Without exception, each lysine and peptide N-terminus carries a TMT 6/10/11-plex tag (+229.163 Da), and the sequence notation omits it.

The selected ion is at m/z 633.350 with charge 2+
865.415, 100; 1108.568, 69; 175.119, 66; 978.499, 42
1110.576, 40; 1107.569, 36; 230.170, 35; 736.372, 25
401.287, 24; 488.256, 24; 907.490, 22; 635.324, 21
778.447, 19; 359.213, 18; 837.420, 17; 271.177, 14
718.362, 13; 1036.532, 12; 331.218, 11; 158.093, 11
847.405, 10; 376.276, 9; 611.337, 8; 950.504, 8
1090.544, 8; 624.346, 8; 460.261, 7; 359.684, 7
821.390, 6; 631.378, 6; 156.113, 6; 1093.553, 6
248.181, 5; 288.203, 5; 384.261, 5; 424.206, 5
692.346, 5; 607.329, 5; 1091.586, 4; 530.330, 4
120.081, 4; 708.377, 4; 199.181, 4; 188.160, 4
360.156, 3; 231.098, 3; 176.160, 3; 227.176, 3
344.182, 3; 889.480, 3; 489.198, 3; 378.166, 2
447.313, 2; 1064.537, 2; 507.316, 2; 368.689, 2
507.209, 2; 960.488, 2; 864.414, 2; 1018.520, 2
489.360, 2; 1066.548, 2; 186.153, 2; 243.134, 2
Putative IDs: {"EEFTELLR": "near certain"}
Calculated mass: 1264.6866 Da
Matched intensity: 69%
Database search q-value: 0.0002
Stretches of unproven order: none
Annotated peaks:
865.415, 100 (b_5); 1108.568, 69 (unknown); 175.119, 66 (y_1); 978.499, 42 (b_6)
1110.576, 40 (unknown); 1107.569, 36 (unknown); 230.170, 35 (tag ion); 736.372, 25 (b_4)
401.287, 24 (y_3); 488.256, 24 (b_2); 907.490, 22 (y_7); 635.324, 21 (b_3)
778.447, 19 (y_6); 359.213, 18 (b_1); 837.420, 17 (a_5); 271.177, 14 (y_2-NH3)
718.362, 13 (b_4-H2O); 1036.532, 12 (unknown); 331.218, 11 (a_1); 158.093, 11 (y_1-NH3)
847.405, 10 (b_5-H2O); 376.276, 9 (unknown); 611.337, 8 (unknown); 950.504, 8 (a_6)
1090.544, 8 (unknown); 624.346, 8 (precursor-H2O^2); 460.261, 7 (a_2); 359.684, 7 (unknown)
821.390, 6 (unknown); 631.378, 6 (y_5); 156.113, 6 (unknown); 1093.553, 6 (unknown)
248.181, 5 (unknown); 288.203, 5 (y_2); 384.261, 5 (y_3-NH3); 424.206, 5 (unknown)
692.346, 5 (unknown); 607.329, 5 (a_3); 1091.586, 4 (b_7); 530.330, 4 (y_4)
120.081, 4 (Imm-F); 708.377, 4 (a_4); 199.181, 4 (int. LL-CO); 188.160, 4 (unknown)
360.156, 3 (int. EFT-H2O); 231.098, 3 (int. TE); 176.160, 3 (unknown); 227.176, 3 (int. LL)
344.182, 3 (int. TEL); 889.480, 3 (y_7-H2O); 489.198, 3 (unknown); 378.166, 2 (int. EFT)
447.313, 2 (unknown); 1064.537, 2 (unknown); 507.316, 2 (unknown); 368.689, 2 (unknown)
507.209, 2 (int. EFTE); 960.488, 2 (b_6-H2O); 864.414, 2 (unknown); 1018.520, 2 (unknown)
489.360, 2 (unknown); 1066.548, 2 (unknown); 186.153, 2 (unknown); 243.134, 2 (int. EL)

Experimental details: The origin of the sample is Drosophila melanogaster. Sample details: run type: fraction series; strain: w1118; material: thorax (skeletal muscle), male; mixed conditions: age 1 week and 8 weeks; fraction: 12. Proteins were proteolysed with trypsin. Fragmentation by HCD; spectra measured on Orbitrap Fusion.